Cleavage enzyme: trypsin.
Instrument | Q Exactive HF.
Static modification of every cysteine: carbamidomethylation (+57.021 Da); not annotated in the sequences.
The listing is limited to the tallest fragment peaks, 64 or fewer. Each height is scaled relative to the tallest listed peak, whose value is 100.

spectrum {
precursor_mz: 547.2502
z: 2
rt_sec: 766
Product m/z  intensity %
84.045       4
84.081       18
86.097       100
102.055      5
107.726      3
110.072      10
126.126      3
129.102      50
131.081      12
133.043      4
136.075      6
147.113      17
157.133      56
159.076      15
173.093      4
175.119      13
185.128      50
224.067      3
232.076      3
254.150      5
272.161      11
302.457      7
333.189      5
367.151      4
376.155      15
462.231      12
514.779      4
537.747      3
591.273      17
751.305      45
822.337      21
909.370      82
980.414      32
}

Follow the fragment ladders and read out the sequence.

A neutral mass of 1092.486 Da follows from the precursor at m/z 547.2502 with charge 2+.

y ions in order from the C-terminus, measured from water plus a proton (19.018):
y1 175.119: +156.101 = R
y3 333.189: +158.070 = a gap that fits A + S, or G + T (order open)
y4 462.231: +129.042 = E
y5 591.273: +129.042 = E
y6 751.305: +160.032 = C(+57.02)
y7 822.337: +71.032 = A
y8 909.370: +87.033 = S
y9 980.414: +71.044 = A
Taking the last y ion from MH+ leaves 113.08 = L/I

b series, N-terminal end first, starting from the mass of a proton (1.007):
b2 185.128: +184.121 = a gap that fits A + L/I (order open)
b3 272.161: +87.033 = S

That gives LASACEE[gap 158.070]R; these steps do not settle the rest. I and L are not distinguished.

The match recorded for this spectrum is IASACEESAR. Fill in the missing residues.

158.070: SA, 158.069 by calculation
Total: 1092.487 Da calculated, 1092.486 Da from the precursor.

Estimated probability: 0.99
What each peak is: 175.119 = y1, 333.189 = y3, 462.231 = y4, 591.273 = y5, 751.305 = y6, 376.155 = y6++, 822.337 = y7, 909.370 = y8, 980.414 = y9, 185.128 = b2, 272.161 = b3, 367.151 = y6-H2O++, 254.150 = b3-H2O, 157.133 = a2, 131.081 = internal AS-CO, 159.076 = internal AS, 232.076 = internal AC, 84.045 = E-H2O immonium, 86.097 = L/I immonium, 102.055 = E immonium, 133.043 = C(cam) immonium